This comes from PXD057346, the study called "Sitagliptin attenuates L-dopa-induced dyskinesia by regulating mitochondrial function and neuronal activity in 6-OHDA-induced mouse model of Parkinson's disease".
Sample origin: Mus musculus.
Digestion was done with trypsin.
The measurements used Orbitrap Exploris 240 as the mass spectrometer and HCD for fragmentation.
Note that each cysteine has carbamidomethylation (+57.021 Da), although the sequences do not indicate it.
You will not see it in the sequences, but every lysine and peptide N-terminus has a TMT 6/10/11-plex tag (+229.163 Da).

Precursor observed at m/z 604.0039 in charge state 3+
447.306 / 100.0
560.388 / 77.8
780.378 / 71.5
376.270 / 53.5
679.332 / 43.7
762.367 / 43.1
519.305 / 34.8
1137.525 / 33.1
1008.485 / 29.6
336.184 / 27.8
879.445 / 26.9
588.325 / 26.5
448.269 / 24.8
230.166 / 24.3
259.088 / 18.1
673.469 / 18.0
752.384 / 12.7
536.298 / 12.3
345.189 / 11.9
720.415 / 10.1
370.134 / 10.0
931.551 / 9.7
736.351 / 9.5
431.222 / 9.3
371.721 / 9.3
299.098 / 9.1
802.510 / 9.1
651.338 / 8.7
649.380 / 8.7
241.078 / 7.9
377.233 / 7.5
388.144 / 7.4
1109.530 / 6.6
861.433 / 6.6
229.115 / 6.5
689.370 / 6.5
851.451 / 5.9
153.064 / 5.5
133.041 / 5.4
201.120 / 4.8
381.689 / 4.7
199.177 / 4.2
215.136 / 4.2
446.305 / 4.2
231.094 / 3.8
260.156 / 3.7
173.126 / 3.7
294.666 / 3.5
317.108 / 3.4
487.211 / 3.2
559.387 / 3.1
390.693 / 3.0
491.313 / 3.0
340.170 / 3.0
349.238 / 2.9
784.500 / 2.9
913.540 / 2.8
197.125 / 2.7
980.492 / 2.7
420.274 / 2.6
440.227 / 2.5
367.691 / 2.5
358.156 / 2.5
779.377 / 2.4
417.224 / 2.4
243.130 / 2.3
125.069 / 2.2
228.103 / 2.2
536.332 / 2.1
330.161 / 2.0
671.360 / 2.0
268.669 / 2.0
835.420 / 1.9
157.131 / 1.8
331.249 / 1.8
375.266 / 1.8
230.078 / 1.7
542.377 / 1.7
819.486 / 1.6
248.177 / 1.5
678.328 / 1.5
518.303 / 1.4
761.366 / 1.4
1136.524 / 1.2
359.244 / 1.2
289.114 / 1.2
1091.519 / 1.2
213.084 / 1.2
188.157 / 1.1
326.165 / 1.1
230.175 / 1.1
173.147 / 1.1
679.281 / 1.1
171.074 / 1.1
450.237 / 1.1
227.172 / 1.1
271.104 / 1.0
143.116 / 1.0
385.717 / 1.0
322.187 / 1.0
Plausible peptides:
#1 FAACTVEEILAK: confident, 99%
Mods: only the fixed ones
Calculated monoisotopic mass: 1809.0112 Da
Precursor error: -11.8 ppm
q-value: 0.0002
Source protein: 182 kDa tankyrase-1-binding protein (Tnks1bp1, P58871)
Residues: 156-167
Observed mass: 1808.990 Da
Fragment assignments: {"376.270": "y1", "447.306": "y2", "560.388": "y3", "673.469": "y4", "802.510": "y5", "931.551": "y6", "377.233": "b1", "448.269": "b2", "519.305": "b3", "679.332": "b4", "780.378": "b5", "879.445": "b6", "1008.485": "b7", "1137.525": "b8", "359.244": "y1-NH3", "542.377": "y3-H2O", "784.500": "y5-H2O", "913.540": "y6-H2O", "762.367": "b5-H2O", "861.433": "b6-H2O", "349.238": "a1", "420.274": "a2", "491.313": "a3", "651.338": "a4", "752.384": "a5", "851.451": "a6", "980.492": "a7", "1109.530": "a8", "173.126": "int(TV-CO)", "199.177": "int(IL-CO)", "201.120": "int(TV)", "215.136": "int(EI-CO)", "227.172": "int(IL)", "229.115": "int(VE)", "231.094": "int(EE-CO)", "241.078": "int(EE-H2O)", "243.130": "int(EI)", "259.088": "int(EE)", "330.161": "int(TVE)", "358.156": "int(VEE)", "133.041": "imm C(cam)", "230.166": "whole tag"}